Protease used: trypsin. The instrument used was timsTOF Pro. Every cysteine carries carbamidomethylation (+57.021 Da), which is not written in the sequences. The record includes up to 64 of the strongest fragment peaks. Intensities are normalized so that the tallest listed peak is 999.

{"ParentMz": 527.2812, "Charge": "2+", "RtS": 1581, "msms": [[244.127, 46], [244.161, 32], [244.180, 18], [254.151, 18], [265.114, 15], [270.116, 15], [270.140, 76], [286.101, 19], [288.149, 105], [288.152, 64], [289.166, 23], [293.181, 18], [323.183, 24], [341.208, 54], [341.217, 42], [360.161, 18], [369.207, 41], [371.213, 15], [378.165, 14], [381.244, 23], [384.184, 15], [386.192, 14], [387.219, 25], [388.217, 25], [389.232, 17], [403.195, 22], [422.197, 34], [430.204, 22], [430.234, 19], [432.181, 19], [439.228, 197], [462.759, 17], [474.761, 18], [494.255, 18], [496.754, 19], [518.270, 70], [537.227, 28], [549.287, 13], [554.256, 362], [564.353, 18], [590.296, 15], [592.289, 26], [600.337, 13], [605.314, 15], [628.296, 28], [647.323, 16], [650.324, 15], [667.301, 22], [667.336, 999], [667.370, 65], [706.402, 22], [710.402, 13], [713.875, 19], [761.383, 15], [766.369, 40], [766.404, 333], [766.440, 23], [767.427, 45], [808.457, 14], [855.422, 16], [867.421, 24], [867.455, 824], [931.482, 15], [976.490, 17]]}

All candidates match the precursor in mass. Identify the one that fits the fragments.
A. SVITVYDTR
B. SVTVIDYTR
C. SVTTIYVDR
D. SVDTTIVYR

B
How many b and y ions match? 2 for A, 7 for B, 3 for C and 1 for D.

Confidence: almost certain
Ions assigned: 667.336 y5, 867.455 y7, 554.256 y4, 766.404 y6, 439.228 y3, 270.140 b3-H2O, 518.270 prec-H2O++, 288.152 b3, 369.207 b4-H2O, 422.197 y3-NH3, 537.227 y4-NH3, 387.219 b4, 474.761 y8-H2O++, 650.324 y5-NH3, 265.114 int. YT